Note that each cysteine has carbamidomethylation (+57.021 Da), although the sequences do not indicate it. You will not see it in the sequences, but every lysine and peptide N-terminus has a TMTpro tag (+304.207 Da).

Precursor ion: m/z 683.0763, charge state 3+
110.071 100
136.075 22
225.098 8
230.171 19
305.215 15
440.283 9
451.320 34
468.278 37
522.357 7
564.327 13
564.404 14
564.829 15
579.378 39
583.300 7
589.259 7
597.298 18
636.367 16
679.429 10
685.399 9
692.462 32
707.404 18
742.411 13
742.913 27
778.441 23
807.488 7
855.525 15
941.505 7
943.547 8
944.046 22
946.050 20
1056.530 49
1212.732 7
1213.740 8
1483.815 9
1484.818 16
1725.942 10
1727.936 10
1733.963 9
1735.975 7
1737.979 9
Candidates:
1) SRPGPSLQIQDLK [90%]
Molecular formula: C78[13C]14H157N21[15N]4O26 | Monoisotopic mass: 2046.2083 Da | Error: -0.6 ppm | Intensity explained: 24% | Cleavages seen: 6 of 12 | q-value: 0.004 | Source protein: Pre-mRNA cleavage complex 2 protein Pcf11 (PCF11, O94913) | Location: 279-291
Interpreted peaks: 305.22 [whole tag], 451.32 [y1], 468.28 [y10+++], 564.33 [b8++], 564.40 [y2], 564.83 [b8++ 13C], 679.43 [y3], 685.40 [b4-NH3], 742.41 [b11++], 807.49 [y4], 1483.82 [b11]

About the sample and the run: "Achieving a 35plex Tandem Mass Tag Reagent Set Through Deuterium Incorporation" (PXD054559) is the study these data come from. This one is from Homo sapiens. The sample: material: cells. Cleavage enzyme: trypsin. Precursors were fragmented using HCD.